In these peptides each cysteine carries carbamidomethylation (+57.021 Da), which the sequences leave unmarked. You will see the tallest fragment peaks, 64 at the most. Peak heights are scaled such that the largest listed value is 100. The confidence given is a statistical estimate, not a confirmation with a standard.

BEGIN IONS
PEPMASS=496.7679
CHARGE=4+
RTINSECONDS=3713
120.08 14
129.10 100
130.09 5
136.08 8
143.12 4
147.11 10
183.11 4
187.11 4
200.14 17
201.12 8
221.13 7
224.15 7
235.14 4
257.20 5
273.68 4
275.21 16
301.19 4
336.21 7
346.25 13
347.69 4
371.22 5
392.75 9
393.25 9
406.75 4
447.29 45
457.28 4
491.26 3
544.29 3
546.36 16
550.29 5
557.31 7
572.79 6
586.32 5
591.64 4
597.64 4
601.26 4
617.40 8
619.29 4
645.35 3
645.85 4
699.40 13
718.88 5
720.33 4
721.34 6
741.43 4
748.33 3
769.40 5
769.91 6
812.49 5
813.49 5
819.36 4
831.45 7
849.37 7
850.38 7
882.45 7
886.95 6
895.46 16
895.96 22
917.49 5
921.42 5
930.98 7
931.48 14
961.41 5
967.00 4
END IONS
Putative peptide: DIRLKDVYVTSHGRPEV
Confidence: 0.90
PTMs: none
Molecular formula: C87H142N26O27
Calculated monoisotopic mass: 1983.0538 Da
Precursor mass error: -5.7 ppm
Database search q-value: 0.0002
Order not shown by the fragments: D1-D6, T10-S11, G13-V17
Identified fragments: immonium Y at 136.08; a2+ at 201.12; y6++ at 347.69; b6++ at 371.22; y9++ at 491.26; y5+ at 557.31; y10++ at 572.79; b11++ at 645.85; b6+ at 741.43; y8+ at 882.45

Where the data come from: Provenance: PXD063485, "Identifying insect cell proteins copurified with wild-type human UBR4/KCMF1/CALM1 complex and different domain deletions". Taxon: Trichoplusia ni. Experimental condition: strain: High Five cells; material: purified recombinant human UBR4/KCMF1/CALM1 complex with copurified insect proteins; extract: HisTrap affinity and size-exclusion purification. Digested with Asp-N. Precursors were fragmented using HCD; instrument: Orbitrap Exploris 480.